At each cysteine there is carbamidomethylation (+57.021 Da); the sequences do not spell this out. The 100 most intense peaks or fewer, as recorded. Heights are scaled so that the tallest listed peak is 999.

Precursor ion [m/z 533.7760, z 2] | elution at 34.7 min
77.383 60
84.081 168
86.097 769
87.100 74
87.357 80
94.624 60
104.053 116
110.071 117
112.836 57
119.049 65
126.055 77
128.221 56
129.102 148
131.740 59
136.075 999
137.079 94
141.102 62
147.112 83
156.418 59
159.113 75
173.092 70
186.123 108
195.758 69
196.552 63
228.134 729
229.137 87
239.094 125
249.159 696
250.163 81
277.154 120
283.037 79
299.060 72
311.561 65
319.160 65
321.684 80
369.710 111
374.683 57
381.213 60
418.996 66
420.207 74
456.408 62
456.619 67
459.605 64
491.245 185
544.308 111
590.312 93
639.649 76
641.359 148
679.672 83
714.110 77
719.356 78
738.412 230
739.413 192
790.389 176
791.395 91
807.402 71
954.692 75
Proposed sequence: YLAEVATGDK (confidence 99%)
Modifications: none | Elemental formula: C47H75N11O17 | Explained intensity: 51% | Backbone bonds with an ion: 7 of 9 | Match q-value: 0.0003 | From protein: Tyrosine 3-monooxygenase/tryptophan 5-monooxygenase activation protein, beta polypeptide like (LOC115567184, A0A671V5M6) | Position in protein: 132-141 | Species: Sparus aurata | Observed mass: 1065.537 Da
Interpreted peaks: 147.11 -> y1, 319.16 -> y3, 420.21 -> y4, 491.25 -> y5, 590.31 -> y6, 719.36 -> y7, 790.39 -> y8, 277.15 -> b2, 129.10 -> y1-H2O, 249.16 -> a2, 173.09 -> internal-AT, 84.08 -> immonium K-NH3, 86.10 -> immonium L/I, 136.08 -> immonium Y, 87.10 -> immonium L/I 13C, 137.08 -> immonium Y 13C, 250.16 -> a2 13C, 791.40 -> y8 13C

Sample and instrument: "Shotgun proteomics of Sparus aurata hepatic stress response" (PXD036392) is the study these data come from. This sample is of Sparus aurata origin. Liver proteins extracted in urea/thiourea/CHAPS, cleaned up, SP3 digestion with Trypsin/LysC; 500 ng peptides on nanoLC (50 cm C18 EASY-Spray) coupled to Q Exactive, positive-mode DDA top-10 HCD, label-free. Conditions of this sample: material: liver; trial: net handling; time: 45 days. enzyme=trypsin. Instrument of acquisition: Q Exactive.